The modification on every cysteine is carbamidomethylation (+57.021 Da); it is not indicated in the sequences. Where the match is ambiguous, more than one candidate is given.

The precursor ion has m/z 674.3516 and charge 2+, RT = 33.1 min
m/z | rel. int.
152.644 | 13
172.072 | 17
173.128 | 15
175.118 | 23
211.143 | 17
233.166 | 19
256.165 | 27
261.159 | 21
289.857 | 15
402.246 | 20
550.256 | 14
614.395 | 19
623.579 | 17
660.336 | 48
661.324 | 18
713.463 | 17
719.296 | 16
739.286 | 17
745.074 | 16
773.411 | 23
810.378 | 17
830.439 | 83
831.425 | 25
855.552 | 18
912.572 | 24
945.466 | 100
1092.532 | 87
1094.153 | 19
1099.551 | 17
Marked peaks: 175.12 (y1) | 233.17 (internal LF-CO) | 256.17 (b3) | 261.16 (internal LF) | 402.25 (y4) | 660.34 (y6) | 773.41 (y7) | 830.44 (y8) | 945.47 (y9) | 1092.53 (y10)
Candidate: AALFDGIEEGGIR [0.99]
PTMs: none; Formula: C59H94N16O20; Calculated mass: 1346.6830 Da; Matched intensity: 58%

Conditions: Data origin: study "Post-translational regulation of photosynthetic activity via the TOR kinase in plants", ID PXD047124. Organism: Nicotiana benthamiana. Experimental condition: material: leaf; treatment: biotin labelling; extract: streptavidin enrichment of biotinylated proteins. Protein digestion was performed with trypsin. Which instrument and fragmentation? Q Exactive and HCD.